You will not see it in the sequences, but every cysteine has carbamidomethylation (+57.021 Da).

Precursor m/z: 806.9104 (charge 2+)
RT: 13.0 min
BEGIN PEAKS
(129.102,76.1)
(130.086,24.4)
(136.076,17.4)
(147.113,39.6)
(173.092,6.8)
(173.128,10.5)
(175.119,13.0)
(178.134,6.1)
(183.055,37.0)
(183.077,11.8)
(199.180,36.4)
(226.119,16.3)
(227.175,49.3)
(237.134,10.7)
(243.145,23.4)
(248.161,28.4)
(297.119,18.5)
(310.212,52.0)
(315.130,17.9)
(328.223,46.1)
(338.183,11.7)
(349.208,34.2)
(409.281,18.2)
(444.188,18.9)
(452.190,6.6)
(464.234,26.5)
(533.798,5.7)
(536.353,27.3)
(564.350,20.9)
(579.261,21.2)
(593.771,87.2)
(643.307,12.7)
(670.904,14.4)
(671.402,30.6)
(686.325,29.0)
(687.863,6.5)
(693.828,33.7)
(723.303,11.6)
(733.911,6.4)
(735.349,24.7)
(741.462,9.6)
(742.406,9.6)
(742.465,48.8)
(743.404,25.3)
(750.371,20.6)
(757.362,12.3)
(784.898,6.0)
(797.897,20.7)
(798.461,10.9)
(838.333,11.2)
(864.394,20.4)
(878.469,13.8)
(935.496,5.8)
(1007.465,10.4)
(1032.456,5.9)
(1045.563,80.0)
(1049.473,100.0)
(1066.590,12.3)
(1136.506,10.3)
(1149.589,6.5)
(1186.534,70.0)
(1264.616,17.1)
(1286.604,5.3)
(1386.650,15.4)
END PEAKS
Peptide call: LLTVHGQEGVDDTTK
Estimated probability: 99%
PTMs: none; Monoisotopic mass: 1611.8104 Da; Share of listed intensity explained: 65%; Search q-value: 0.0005; From protein: Adenylate kinase (adk, A3DJJ3); Protein positions: 192-206
Fragment ions: {"y_1": 147.113, "y_2": 248.161, "y_3": 349.208, "y_4": 464.234, "y_5": 579.261, "y_7": 735.349, "y_8": 864.394, "y_10": 1049.473, "y_11": 1186.534, "y_11^2": 593.771, "y_12^2": 643.307, "y_13": 1386.650, "y_13^2": 693.828, "y_14^2": 750.371, "b_2": 227.175, "b_3": 328.223, "b_5": 564.350, "b_8": 878.469, "b_9": 935.496, "b_11": 1149.589, "b_12": 1264.616, "y_1-H2O": 129.102, "y_1-NH3": 130.086, "y_10-NH3": 1032.456, "b_3-H2O": 310.212, "b_4-H2O": 409.281, "a_2": 199.180, "a_5": 536.353, "int(VH)": 237.134, "int(GQE-H2O)": 297.119, "int(GQE)": 315.130, "int(TVH)": 338.183, "int(HGQE)": 452.190}

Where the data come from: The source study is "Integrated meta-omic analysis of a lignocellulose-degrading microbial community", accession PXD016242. Recorded for this sample: organism: SEM1b microbial consortium (Ruminiclostridium thermocellum, Coprothermobacter proteolyticus, Methanothermobacter thermautotrophicus and others); material: cells from culture; medium: spruce cellulose medium; time: 13 h. Protease: trypsin. MS/MS on Q Exactive, fragmentation by HCD.